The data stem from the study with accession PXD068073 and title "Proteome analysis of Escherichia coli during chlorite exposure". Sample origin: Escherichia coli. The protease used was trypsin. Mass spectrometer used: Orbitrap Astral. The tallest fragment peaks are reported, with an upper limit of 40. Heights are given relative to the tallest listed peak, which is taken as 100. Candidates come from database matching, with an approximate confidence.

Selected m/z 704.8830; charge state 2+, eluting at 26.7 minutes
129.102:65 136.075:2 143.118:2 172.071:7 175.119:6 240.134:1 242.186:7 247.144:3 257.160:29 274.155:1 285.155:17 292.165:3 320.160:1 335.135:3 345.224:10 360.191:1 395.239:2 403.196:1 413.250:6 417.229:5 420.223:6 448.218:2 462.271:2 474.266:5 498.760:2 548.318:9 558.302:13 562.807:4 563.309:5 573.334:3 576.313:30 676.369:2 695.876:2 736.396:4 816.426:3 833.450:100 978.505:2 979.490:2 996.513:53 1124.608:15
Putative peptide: GGGLKYPYVEGLR - 99%
Precursor mass error: +0.3 ppm
Species: Escherichia coli
Peptide ends: one end was not made by the enzyme
Order taken from the database: G11-L12
Annotated peaks:
- immonium Y, 136.075
- b3+, 172.071
- y1+, 175.119
- internal LK, 242.186
- a4+, 257.160
- b4+, 285.155
- internal KY, 292.165
- y3+, 345.224
- y6-NH3++, 360.191
- b5-H2O+, 395.239
- b5+, 413.250
- y7++, 417.229
- internal GLKY, 462.271
- y4+, 474.266
- y8++, 498.760
- a6+, 548.318
- b6-H2O+, 558.302
- y9++, 562.807
- y9++ M+1, 563.309
- y5+, 573.334
- b6+, 576.313
- y12++, 676.369
- prec-H2O++, 695.876
- y6+, 736.396
- y7-NH3+, 816.426
- y7+, 833.450
- y8-H2O+, 978.505
- y8-NH3+, 979.490
- y8+, 996.513
- y9+, 1124.608